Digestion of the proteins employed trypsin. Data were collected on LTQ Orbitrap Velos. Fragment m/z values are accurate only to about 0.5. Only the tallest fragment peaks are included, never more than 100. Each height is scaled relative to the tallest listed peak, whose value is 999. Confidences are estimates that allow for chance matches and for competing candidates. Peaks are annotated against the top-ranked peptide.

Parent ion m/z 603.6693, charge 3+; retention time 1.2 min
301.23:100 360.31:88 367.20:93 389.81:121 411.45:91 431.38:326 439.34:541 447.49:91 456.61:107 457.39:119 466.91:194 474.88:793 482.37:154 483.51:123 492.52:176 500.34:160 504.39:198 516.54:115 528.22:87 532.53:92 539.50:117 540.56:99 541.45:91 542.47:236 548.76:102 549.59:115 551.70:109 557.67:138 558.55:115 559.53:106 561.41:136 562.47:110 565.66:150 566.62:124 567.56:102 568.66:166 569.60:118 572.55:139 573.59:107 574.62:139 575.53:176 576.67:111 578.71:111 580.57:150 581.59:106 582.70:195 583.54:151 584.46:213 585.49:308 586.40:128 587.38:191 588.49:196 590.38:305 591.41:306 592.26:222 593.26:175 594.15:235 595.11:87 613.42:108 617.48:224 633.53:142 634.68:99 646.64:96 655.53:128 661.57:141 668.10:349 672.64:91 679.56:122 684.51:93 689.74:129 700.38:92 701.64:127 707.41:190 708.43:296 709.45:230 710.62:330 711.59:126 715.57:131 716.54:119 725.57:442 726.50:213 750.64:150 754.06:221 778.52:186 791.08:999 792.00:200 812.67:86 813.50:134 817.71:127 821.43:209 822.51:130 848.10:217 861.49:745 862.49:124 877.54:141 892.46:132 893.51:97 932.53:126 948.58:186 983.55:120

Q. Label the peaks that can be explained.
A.
y_3 360.31
y_7 861.49
y_7++ 431.38
y_8 932.53
y_8++ 466.91
y_9++ 516.54
b_7 778.52
b_8 877.54
b_8++ 439.34
b_9 948.58
b_9++ 474.88
b_12++ 661.57
b_13++ 725.57
b_14++ 754.06
y_7 isotope 862.49

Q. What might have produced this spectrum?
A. HILDSIVVAPYLQGQR
Conf.: 99%

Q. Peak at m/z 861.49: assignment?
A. m/z 861.49 is labelled y_7, which refers to the last 7 residues (PYLQGQR), charge 1+.

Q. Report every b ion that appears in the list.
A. b7, b8, b9, b12, b13 and b14.

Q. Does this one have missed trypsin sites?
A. Zero missed sites.

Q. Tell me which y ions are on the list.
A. y3, y7, y8 and y9.